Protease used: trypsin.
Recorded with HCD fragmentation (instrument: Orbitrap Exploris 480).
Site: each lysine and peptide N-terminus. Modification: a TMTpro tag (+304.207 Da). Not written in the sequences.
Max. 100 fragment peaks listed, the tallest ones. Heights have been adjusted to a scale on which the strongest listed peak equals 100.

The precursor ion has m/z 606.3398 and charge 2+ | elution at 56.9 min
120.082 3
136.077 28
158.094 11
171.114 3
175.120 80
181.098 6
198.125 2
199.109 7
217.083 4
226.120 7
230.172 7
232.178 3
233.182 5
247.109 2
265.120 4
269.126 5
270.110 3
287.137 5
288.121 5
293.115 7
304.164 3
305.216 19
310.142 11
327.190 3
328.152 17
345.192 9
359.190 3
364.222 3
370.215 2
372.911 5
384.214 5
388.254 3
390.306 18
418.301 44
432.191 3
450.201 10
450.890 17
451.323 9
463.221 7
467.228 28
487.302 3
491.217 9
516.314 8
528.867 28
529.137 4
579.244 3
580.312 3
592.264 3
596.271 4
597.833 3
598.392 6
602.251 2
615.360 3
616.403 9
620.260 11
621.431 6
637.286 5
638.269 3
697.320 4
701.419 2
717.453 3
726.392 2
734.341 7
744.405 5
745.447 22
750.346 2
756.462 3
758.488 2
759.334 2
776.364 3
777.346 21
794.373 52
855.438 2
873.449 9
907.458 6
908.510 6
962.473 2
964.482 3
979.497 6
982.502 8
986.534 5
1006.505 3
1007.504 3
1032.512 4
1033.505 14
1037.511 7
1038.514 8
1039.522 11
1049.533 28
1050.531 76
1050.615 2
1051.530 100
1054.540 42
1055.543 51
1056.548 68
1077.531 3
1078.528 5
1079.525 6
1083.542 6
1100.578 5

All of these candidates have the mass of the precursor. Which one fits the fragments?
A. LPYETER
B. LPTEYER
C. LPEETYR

B, sequence LPTEYER. Counting the matched b and y ions gives 6 for A, 10 for B and 4 for C.

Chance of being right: 99%
Matched peaks: 136.08 is Imm-Y | 158.09 is y1-NH3 | 175.12 is y1 | 287.14 is y2-NH3 | 304.16 is y2 | 305.22 is intact tag | 310.14 is int PTE-H2O | 328.15 is int PTE | 390.31 is a1 | 418.30 is b1 | 450.20 is y3-NH3 | 467.23 is y3 | 491.22 is int PTEY | 579.24 is y4-NH3 | 596.27 is y4 | 598.39 is b3-H2O | 616.40 is b3 | 620.26 is int PTEYE | 697.32 is y5 | 717.45 is a4 | 745.45 is b4 | 776.36 is y6-H2O | 777.35 is y6-NH3 | 794.37 is y6 | 908.51 is b5